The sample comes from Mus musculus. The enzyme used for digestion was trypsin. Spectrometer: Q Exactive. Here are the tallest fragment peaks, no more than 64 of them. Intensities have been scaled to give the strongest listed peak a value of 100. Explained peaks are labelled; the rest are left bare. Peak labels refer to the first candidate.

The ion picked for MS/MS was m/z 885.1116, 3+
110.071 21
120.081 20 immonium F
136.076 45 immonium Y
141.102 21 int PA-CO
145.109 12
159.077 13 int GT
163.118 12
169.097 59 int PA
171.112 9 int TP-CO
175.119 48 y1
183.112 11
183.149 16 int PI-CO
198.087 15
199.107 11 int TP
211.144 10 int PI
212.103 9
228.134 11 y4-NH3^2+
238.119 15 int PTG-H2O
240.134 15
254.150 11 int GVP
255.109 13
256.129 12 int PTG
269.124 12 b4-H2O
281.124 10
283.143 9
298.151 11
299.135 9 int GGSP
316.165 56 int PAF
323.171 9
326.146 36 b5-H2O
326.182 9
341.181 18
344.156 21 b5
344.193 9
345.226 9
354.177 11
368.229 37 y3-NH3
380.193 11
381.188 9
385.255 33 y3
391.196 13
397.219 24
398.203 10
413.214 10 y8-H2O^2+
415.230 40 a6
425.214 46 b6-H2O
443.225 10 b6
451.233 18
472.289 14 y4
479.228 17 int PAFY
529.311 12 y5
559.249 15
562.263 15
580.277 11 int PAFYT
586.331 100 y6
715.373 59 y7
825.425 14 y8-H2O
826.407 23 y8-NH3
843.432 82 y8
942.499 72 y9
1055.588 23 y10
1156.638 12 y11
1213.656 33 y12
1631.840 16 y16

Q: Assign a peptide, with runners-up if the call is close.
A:
#1 AGGTGVPAFYTPTGYGTLVQEGGSPIR: confident

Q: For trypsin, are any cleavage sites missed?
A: There are none.